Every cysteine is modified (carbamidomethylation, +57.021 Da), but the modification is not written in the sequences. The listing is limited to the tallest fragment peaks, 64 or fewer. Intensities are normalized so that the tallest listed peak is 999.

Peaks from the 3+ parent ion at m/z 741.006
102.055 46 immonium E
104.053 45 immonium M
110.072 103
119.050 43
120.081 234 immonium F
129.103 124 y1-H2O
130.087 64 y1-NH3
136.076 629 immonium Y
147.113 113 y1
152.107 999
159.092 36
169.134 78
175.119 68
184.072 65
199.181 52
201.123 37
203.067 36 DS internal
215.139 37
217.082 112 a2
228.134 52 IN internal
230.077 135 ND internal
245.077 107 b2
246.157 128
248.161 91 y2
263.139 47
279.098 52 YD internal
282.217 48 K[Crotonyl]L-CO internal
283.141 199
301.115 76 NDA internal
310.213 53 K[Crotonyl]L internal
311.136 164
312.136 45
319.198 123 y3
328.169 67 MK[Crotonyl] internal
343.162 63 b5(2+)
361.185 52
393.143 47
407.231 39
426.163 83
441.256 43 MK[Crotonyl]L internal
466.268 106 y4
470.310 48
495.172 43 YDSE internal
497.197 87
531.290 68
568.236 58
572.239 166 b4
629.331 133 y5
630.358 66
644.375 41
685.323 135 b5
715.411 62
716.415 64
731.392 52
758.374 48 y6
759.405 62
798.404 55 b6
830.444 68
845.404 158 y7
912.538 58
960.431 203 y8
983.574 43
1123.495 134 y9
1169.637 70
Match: DEMK[Crotonyl]LINDAYDSEYFATK (near certain, 99%)
Modified residues: crotonylation on K4; Monoisotopic mass: 2219.9933 Da; Explained intensity: 52%; Bond coverage: 13 of 17; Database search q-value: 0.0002; Protein: Glycerol kinase (glpK, P0A6F4); Protein's organism: Escherichia coli; Stretches of unproven order: D1-E2, M3-K4, N7-A9

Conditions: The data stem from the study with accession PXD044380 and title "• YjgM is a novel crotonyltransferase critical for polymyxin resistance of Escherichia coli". Organism: Escherichia coli. Proteolysis was carried out with trypsin. Acquired on Q Exactive with HCD.